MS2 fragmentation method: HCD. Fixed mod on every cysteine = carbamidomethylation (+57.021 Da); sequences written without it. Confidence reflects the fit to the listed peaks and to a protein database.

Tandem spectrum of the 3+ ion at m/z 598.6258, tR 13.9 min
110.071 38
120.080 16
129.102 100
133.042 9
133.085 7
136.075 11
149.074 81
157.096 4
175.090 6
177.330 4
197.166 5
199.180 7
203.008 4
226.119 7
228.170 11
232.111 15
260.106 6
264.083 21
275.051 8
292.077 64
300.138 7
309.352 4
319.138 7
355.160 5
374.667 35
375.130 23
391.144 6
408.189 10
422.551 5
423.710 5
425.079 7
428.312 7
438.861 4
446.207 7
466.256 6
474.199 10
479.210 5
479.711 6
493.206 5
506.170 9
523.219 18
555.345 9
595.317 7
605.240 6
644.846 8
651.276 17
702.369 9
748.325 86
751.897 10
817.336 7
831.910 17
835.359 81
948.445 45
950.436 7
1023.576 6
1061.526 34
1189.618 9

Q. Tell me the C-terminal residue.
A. K (lysine).

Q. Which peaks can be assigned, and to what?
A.
129.102  y1-H2O
133.042  C(cam) immonium
226.119  int(PQ)
228.170  int(VK)
232.111  int(CV-CO)
260.106  int(CV)
264.083  a2
292.077  b2
374.667  y6++
375.130  int(CVD)
391.144  b3
408.189  y3
423.710  b7++
474.199  int(CVDV)
506.170  b4
523.219  y4
595.317  y10++
605.240  b5
644.846  y11++
651.276  y5
702.369  y12++
748.325  y6
751.897  y13++
817.336  y7-H2O
831.910  y14++
835.359  y7
948.445  y8
1061.526  y9
1189.618  y10

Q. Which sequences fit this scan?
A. MCVDVKLISPQDCTK
Certainty: confident
Close rivals: none found

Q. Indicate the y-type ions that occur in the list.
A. y3, y4, y5, y6, y7, y8, y9, y10, y11, y12, y13 and y14.

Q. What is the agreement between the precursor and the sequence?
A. By calculation the m/z is 598.6247, which means an error of +1.9 ppm.